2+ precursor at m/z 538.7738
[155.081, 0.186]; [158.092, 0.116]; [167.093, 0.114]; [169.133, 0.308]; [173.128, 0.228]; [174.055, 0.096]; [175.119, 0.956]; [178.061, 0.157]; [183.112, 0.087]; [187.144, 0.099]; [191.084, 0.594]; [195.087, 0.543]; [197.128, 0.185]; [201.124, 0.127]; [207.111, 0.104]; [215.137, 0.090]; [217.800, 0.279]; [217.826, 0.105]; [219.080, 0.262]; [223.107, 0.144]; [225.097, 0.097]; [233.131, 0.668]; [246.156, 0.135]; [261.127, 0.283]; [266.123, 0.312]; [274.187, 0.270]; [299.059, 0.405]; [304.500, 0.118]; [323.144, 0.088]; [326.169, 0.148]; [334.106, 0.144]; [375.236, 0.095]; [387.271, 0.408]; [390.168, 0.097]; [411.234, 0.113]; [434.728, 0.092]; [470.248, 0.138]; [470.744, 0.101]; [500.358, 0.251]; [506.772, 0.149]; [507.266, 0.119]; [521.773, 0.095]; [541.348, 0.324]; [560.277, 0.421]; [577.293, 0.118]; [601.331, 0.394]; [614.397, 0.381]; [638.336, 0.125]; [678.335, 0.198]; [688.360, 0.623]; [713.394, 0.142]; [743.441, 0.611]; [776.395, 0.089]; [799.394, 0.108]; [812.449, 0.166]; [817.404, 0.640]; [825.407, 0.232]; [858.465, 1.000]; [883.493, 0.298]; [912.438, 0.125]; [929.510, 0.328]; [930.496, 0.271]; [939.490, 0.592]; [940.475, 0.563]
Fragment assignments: 175.12 (y1), 274.19 (y2), 387.27 (y3), 500.36 (y4), 614.40 (y5), 743.44 (y6), 858.47 (y7), 929.51 (y8), 219.08 (b2), 334.11 (b3), 158.09 (y1-NH3), 155.08 (b2-CH4SO), 191.08 (a2), 506.77 (precursor-CH4SO^2+)
Putative IDs: {"M[Oxidation]ADENIIVR": "confident, 99%"}
Modified residues: oxidation on M1
Formula: C44H77N13O16S
Matched intensity: 34%
Cleavages seen: 8 of 8
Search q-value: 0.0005
Protein: Methylcrotonoyl-CoA carboxylase beta chain, mitochondrial (MCCC2, Q9HCC0)
Location: 226-234
Organism: Homo sapiens
Neutral mass: 1075.533 Da
Specificity: one end was not made by the enzyme

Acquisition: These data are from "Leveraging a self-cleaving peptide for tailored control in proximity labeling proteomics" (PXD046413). The sample was taken from Homo sapiens. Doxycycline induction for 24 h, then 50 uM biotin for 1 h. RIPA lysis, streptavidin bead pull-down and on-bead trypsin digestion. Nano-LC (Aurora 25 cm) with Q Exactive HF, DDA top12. Sample details: material: cells; extract: streptavidin pull-down of biotinylated proteins. Cleaved with trypsin. Data acquired on Q Exactive HF. Where isotope peaks gave a fragment's charge, it was converted to its singly charged m/z.